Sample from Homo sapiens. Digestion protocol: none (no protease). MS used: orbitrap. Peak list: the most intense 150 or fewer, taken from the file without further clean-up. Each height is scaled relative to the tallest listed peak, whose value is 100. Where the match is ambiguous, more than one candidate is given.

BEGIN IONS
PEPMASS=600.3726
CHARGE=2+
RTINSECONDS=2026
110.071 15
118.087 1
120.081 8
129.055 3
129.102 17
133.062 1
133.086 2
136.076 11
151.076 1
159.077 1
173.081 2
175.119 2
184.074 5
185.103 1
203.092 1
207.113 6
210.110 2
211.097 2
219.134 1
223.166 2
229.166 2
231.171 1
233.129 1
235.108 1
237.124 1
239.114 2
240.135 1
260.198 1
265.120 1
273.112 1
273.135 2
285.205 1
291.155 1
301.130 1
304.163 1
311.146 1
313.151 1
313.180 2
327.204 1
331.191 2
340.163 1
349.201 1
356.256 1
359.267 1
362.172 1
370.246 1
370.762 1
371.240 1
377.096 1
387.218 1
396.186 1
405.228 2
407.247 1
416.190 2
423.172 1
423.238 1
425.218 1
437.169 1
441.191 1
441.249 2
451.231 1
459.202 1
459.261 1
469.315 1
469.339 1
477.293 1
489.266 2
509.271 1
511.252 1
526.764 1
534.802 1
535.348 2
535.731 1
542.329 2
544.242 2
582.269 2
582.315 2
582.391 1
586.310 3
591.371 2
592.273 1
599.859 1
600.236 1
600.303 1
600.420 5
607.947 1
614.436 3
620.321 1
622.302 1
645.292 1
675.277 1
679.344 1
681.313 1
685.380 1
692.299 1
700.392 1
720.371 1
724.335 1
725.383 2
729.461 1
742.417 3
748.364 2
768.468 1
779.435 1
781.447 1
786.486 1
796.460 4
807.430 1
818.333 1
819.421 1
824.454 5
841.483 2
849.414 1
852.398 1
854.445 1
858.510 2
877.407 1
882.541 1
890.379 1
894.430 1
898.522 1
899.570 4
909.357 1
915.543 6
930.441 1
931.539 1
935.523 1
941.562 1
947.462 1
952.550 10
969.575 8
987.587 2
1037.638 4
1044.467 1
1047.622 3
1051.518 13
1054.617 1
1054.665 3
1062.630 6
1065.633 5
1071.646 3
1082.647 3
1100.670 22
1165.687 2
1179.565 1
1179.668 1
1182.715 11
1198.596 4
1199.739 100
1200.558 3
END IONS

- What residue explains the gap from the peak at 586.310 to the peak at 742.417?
  The gap comes to 156.107. The residue that fits is arginine (R), residue mass 156.101.

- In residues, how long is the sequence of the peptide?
  The peptide is 9 residues long.

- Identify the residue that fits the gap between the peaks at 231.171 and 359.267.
  Gap: 128.096 | Match: lysine (K) | Residue mass: 128.095

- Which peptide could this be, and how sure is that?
  KRWDRVKIV
How sure: confident

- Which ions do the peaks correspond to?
  precursor at 1199.739; b7-NH3 at 952.550; b7 at 969.575; y7 at 915.543; b8-NH3 at 1065.633; b6-NH3 at 824.454; b4 at 586.310; y5 at 614.436; b5 at 742.417; y8 at 1071.646; precursor-H2O^2+ at 591.371; b5-NH3 at 725.383; b6 at 841.483; y6 at 729.461; y1 at 118.087; y2 at 231.171; b2 at 285.205; y8-NH3 at 1054.617; y7-NH3 at 898.522; y3 at 359.267

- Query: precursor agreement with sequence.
  The calculated m/z is 600.3722, so the error is +0.7 ppm.

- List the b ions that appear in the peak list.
  b2, b4, b5, b6 and b7.